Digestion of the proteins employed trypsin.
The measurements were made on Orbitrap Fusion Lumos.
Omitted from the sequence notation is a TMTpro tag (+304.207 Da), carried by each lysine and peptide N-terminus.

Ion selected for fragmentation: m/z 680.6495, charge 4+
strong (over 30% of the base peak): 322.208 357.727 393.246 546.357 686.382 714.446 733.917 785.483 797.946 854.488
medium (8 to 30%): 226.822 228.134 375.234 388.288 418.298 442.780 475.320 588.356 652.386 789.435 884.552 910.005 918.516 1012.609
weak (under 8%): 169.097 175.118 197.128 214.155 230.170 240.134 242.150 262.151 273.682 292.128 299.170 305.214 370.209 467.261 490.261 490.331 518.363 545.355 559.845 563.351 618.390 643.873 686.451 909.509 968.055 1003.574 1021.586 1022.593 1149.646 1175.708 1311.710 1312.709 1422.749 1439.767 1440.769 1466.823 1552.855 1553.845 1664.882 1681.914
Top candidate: IGAPAAVQIQYQGKPVDLSR - 99%
Monoisotopic mass: 2718.5678 Da | Precursor error: +0.4 ppm | Share of listed intensity explained: 77% | Bonds covered: 17 of 19 | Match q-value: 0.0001 | Observed mass: 2718.569 Da | Order taken from the database: P4-A5, P15-V16
Ions assigned: 546.357 [b3+], 785.483 [b6+], 714.446 [b5+], 733.917 [y10++], 686.382 [y6+], 797.946 [y11++], 854.488 [y12++], 884.552 [b7+], 375.234 [y3+], 588.356 [y8++], 789.435 [y11-NH3++], 652.386 [y9++], 918.516 [y13++], 418.298 [b1+], 910.005 [y13-NH3++], 475.320 [b2+], 1012.609 [b8+], 228.134 [internal VQ], 240.134 [internal APA], 242.150 [internal QI], 518.363 [a3+], 490.261 [y4+], 643.873 [y9-NH3++], 909.509 [y13-H2O++], 305.214 [cleaved tag], 175.118 [y1+], 686.451 [a5+], 1175.708 [y8+], 618.390 [internal QGK], 490.331 [internal GK], 214.155 [internal QI-CO], 169.097 [internal AP], 370.209 [internal QIQ], 559.845 [y7++], 968.055 [y14++], 197.128 [internal PV], 467.261 [internal PAAVQ], 262.151 [y2+], 1466.823 [y10+], 1003.574 [y15++], 299.170 [internal AVQ], 292.128 [internal QY]